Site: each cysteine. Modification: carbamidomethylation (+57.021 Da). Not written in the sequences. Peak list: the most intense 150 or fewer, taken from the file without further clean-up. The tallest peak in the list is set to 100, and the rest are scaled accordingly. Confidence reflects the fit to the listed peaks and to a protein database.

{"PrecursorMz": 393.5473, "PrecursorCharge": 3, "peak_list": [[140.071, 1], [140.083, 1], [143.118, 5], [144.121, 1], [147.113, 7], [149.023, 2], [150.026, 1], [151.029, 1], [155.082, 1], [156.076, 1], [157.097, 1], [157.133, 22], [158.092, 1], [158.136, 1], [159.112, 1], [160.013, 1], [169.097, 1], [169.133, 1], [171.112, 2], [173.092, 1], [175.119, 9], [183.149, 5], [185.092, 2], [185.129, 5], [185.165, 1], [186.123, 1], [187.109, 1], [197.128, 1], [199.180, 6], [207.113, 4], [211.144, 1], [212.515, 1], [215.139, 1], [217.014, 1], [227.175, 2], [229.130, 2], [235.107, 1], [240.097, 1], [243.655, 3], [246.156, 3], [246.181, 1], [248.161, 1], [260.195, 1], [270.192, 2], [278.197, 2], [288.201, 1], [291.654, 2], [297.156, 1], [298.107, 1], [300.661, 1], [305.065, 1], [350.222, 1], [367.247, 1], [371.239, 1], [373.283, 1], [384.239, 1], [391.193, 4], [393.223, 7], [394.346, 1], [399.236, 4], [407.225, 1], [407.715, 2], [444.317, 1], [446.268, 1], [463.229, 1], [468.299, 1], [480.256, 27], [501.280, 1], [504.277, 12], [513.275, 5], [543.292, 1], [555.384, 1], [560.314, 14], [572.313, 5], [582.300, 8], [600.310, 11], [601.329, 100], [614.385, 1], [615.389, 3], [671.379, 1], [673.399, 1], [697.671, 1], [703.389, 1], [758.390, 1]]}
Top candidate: RLENSVSFAR
Posterior probability: 0.99
PTMs: none
Formula: C50H83N17O16
Theoretical neutral mass: 1177.6204 Da
Species: Caenorhabditis elegans
Order not shown by the fragments: R1-L2, S7-F8
Annotated peaks: 175.119 y1, 246.156 y2, 480.256 y4, 270.192 b2, 399.236 b3, 513.275 b4, 600.310 b5, 300.661 b5(2+), 158.092 y1-NH3, 229.130 y2-NH3, 463.229 y4-NH3, 582.300 b5-H2O, 291.654 b5-H2O(2+), 371.239 a3, 572.313 a5

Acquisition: The origin of the sample is Caenorhabditis elegans. The sample: material: whole worm lysate, RNA bait pulldown; time: gravid adult; medium: NGM plates with E. coli HB101. Digestion was done with trypsin. MS instrument: Q Exactive. Fragment m/z values are singly charged equivalents where a charge could be assigned, and as recorded otherwise.